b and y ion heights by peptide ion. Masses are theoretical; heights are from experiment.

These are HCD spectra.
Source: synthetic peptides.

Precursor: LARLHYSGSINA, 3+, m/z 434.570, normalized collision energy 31
204.0979	15	y2
296.1899	31	b5++
341.2296	10	b3
377.7216	42	b6++
421.2376	43	b7++
449.7483	95	b8++
493.2643	96	b9++
591.3726	100	b5
754.4359	14	b6
985.5214	20	b9

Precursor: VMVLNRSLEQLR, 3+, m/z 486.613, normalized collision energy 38
175.1190	28	y1
231.1162	19	b2
288.2030	6	y2
330.1846	1	b3
416.2616	10	y3
451.2643	3	y7++
508.2858	12	y8++
545.3042	6	y4
564.8278	37	y9++
614.3621	100	y10++
658.3882	10	y5
679.8823	51	y11++
713.4127	4	b6
745.4203	15	y6
913.5288	1	b8

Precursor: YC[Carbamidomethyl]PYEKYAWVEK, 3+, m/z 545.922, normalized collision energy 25
147.1128	2	y1
276.1554	2	y2
281.1552	1	y4++
316.6738	1	y5++
324.1013	20	b2
375.2238	1	y3
398.2054	1	y6++
421.1540	1	b3
421.1811	1	b6++
462.2529	1	y7++
502.7128	1	b7++
526.7742	1	y8++
538.2313	1	b8++
561.3031	2	y4
584.2173	1	b4
608.3058	3	y9++
631.2710	1	b9++
632.3402	2	y5
656.8323	100	y10++
680.8052	1	b10++
713.2599	1	b5
736.8476	9	y11++
745.3265	1	b11++
795.4036	3	y6
841.3549	1	b6
923.4985	1	y7
1004.4182	1	b7
1052.5411	2	y8
1075.4553	1	b8
1215.6045	1	y9
1261.5347	1	b9

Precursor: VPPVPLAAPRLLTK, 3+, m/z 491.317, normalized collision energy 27
147.1128	2	y1
197.1284	28	b2
248.1605	1	y2
294.1812	3	b3
393.2496	1	b4
435.2820	1	y8++
491.8240	1	y9++
540.3504	100	y10++
589.8846	5	y11++
638.4110	72	y12++
686.9374	17	y13++
727.4825	4	y6
798.5196	3	y7
869.5567	5	y8
982.6407	1	y9
1079.6935	13	y10

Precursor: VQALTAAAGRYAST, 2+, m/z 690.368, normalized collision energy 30
120.0655	3	y1
207.0975	7	y2
228.1343	88	b2
299.1714	100	b3
412.2554	11	b4
441.1980	1	y4
470.2722	3	b10++
513.3031	4	b5
551.8038	4	b11++
584.3402	4	b6
587.3224	1	b12++
597.2991	3	y5
630.8384	1	b13++
640.8333	1	y13++
654.3206	32	y6
725.3577	35	y7
796.3948	47	y8
867.4319	52	y9
939.5370	4	b10
968.4796	76	y10
1081.5636	28	y11
1102.6003	2	b11
1152.6007	59	y12
1173.6375	5	b12
1280.6593	1	y13